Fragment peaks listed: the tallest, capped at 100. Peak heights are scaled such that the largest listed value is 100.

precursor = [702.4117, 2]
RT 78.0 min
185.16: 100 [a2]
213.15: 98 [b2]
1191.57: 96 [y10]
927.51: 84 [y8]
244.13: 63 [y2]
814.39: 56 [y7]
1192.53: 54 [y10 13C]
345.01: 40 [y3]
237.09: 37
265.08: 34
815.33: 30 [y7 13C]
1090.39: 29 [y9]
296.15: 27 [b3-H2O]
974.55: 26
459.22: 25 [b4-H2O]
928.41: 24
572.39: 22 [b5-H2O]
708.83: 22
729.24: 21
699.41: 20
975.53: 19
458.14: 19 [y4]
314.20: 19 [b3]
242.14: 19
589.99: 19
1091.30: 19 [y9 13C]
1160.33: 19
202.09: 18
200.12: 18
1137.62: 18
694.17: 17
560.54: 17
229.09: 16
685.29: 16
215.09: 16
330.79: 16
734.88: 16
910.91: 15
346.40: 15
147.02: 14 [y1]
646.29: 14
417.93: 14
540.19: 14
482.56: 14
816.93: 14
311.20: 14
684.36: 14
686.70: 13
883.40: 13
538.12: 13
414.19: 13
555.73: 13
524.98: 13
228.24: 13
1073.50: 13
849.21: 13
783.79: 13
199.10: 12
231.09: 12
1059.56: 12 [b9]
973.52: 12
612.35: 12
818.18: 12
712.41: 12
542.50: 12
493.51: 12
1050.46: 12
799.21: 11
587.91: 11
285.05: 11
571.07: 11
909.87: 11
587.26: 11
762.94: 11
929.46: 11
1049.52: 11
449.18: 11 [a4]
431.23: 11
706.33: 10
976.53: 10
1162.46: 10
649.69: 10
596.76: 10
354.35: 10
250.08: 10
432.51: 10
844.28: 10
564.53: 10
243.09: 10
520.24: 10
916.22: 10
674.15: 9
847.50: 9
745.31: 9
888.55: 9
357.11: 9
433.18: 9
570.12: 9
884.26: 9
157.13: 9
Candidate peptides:
1. LVTYINEIITPK (99%)
Modifications: none; Elemental formula: C66H110N14O19; Precursor error: +1.2 ppm; Matched intensity: 42%; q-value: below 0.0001; Protein's organism: Filifactor alocis; Neutral mass: 1402.809 Da

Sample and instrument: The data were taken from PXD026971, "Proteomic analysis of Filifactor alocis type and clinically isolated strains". The analysed material came from Filifactor alocis. Sample conditions: material: cells; medium: fastidious anaerobe agar; time: 3 days; extract: tryptic digest (PreOmics iST). Enzymatic digestion was performed using trypsin. The instrument was Orbitrap Fusion, and the fragmentation method was HCD. The fragment scans are low resolution (about ±0.5 m/z).